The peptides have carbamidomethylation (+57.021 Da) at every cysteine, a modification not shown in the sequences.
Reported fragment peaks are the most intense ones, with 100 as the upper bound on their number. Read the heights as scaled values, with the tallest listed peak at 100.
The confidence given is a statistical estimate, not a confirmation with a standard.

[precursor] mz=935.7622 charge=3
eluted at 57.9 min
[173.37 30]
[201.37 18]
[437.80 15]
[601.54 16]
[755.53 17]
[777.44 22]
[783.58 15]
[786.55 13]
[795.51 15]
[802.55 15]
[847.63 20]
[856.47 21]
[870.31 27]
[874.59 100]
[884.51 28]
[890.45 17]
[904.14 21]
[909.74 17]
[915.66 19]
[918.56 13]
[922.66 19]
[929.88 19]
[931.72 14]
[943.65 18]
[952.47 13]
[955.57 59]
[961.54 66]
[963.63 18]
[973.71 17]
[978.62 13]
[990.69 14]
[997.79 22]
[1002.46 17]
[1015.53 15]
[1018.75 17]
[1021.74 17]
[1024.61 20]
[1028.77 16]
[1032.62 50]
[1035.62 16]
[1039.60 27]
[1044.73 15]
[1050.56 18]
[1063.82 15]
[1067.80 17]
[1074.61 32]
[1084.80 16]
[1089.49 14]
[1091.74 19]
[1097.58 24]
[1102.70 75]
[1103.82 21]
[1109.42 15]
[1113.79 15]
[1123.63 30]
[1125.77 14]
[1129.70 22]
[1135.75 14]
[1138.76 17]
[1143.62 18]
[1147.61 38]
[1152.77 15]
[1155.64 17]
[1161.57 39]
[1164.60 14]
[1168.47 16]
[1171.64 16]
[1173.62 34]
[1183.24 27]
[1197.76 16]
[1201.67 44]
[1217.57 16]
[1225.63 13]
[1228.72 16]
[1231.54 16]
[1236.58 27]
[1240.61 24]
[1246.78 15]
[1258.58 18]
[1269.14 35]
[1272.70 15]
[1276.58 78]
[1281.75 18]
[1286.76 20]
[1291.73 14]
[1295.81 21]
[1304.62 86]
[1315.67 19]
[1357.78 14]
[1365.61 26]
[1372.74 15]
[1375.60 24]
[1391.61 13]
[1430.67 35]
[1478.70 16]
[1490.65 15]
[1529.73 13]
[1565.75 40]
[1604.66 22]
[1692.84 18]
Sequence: VNNRAAEEAFVNDVDEASPGTEWER
How sure: very strong
Formula: C118H177N35O45
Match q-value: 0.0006
Organism: Pogona vitticeps
Neutral mass: 2804.265 Da
Order not shown by the fragments: V1-E7, G20-R25
Fragment matches:
777.44,y6
874.59,y7
437.80,y7^2+
961.54,y8
1032.62,y9
1161.57,y10
1276.58,y11
1375.60,y12
1490.65,y13
755.53,b7
884.51,b8
955.57,b9
1102.70,b10
1201.67,b11
601.54,b11^2+
1315.67,b12
1430.67,b13
1529.73,b14
1143.62,y10-H2O
1258.58,y11-H2O
1074.61,a10
856.47,y7-H2O or a8
929.88,p-H2O^3+
1103.82,b10 isotope

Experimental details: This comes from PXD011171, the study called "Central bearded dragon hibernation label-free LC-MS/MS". The sample analysed here came from Pogona vitticeps. Protein cleavage by trypsin. Acquisition was done on Orbitrap Fusion Lumos. Expect fragment mass errors of up to 0.5 m/z.